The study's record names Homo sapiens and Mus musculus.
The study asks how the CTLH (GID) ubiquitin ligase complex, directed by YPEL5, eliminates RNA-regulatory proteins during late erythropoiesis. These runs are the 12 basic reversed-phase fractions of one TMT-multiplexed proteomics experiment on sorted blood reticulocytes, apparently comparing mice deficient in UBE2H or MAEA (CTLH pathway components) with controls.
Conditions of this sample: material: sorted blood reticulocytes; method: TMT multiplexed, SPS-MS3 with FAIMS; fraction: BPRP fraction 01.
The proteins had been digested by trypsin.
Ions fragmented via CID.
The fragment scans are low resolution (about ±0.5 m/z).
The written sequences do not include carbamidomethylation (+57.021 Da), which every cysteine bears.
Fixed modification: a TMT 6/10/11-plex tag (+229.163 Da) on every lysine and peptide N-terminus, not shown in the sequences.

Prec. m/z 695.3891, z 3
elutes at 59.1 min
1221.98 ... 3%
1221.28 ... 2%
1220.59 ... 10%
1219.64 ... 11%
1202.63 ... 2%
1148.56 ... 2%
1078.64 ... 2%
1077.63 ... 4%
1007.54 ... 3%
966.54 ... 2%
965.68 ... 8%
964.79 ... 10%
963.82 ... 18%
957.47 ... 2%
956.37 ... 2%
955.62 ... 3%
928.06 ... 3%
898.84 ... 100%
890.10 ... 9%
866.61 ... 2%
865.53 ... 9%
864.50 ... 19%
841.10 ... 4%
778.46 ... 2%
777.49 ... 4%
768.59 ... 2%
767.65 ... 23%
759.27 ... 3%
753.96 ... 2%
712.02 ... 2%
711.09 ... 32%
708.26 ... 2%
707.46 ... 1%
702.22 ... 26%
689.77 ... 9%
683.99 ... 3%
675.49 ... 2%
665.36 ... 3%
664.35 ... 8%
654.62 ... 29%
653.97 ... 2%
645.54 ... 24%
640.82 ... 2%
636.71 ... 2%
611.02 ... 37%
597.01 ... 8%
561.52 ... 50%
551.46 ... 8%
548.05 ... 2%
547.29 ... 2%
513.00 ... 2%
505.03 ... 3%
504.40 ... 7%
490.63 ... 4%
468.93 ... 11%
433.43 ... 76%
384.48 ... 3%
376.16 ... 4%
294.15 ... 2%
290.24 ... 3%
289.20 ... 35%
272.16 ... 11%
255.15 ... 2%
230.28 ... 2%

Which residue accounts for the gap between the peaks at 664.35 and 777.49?
The observed gap, 113.14, agrees with the residue mass of leucine or isoleucine (L/I), 113.08.

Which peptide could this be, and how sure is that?
- KYDAANVSLIFDNR [confident]

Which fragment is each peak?
898.84 [b12++] | 561.52 [b6++] | 611.02 [b7++] | 289.20 [y2] | 711.09 [b9++] | 654.62 [b8++] | 702.22 [b9-H2O++] | 645.54 [b8-H2O++] | 767.65 [b10++] | 864.50 [y7] | 272.16 [y2-NH3] | 1219.64 [y11] | 468.93 [b4++] | 1220.59 [y11 isotope] | 689.77 [p-H2O+++] | 664.35 [y5] | 551.46 [y4] | 504.40 [b5++] | 841.10 [b11++] | 1077.63 [y9] | 777.49 [y6] | 955.62 [b13++] | 1007.54 [b5] | 665.36 [y5 isotope] | 1078.64 [y9 isotope] | 778.46 [y6 isotope]

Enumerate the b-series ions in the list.
b4, b5, b6, b7, b8, b9, b10, b11, b12 and b13.

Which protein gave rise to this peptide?
KICSTOR subunit 2 (KICS2, Q96MD2, Homo sapiens), residues 307 to 320 (other genes whose proteins hold it: 1).